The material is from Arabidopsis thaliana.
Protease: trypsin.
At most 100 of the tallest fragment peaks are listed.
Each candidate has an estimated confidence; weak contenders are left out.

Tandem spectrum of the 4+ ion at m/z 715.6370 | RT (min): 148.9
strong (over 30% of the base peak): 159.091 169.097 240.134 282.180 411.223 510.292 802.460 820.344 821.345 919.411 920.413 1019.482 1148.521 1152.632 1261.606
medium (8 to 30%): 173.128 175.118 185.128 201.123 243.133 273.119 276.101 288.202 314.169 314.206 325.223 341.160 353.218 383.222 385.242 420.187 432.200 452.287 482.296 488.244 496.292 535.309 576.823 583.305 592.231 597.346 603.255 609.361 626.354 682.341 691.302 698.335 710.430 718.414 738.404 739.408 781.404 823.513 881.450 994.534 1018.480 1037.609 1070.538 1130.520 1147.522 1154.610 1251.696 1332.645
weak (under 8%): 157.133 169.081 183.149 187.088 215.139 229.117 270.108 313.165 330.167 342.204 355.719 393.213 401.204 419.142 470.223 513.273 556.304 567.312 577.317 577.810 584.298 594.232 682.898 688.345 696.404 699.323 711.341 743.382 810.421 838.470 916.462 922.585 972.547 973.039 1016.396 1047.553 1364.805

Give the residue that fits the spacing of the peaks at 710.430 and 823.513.
Observed 113.083, residue mass 113.084, matched to leucine or isoleucine (L/I).

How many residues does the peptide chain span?
The peptide has 27 residues.

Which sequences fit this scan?
SIIASELSDPGWPAALVN[Deamidated]DVLLTLHAR (prob. 99%)

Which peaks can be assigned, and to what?
Imm-W 159.091
a(2) 173.128
y(1) 175.118
b(2) 201.123
int. PAA 240.134
int. DPG 270.108
b(3) 314.206
int. SEL 330.167
int. PGW 341.160
int. PAAL 353.218
y(6)^2 355.719
b(4) 385.242
int. IASE 401.204
int. PAALV 452.287
y(4) 496.292
y(15)^3 535.309
int. PAALVN[Deamidated] 567.312
y(10)^2 576.823
b(6)-18 583.305
y(5) 597.346
y(11)^2 626.354
y(12)^2 682.898
y(6) 710.430
y(13)^2 718.414
y(15)^2 802.460
y(7) 823.513
b(9) 916.462
y(8) 922.585
y(18)^2 972.547
y(9) 1037.609
b(11) 1070.538
y(10) 1152.632
y(11) 1251.696

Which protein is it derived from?
SH3 domain-containing protein (TASH3, F4IL68), residues 599 to 625; number of other genes with the same peptide: 5.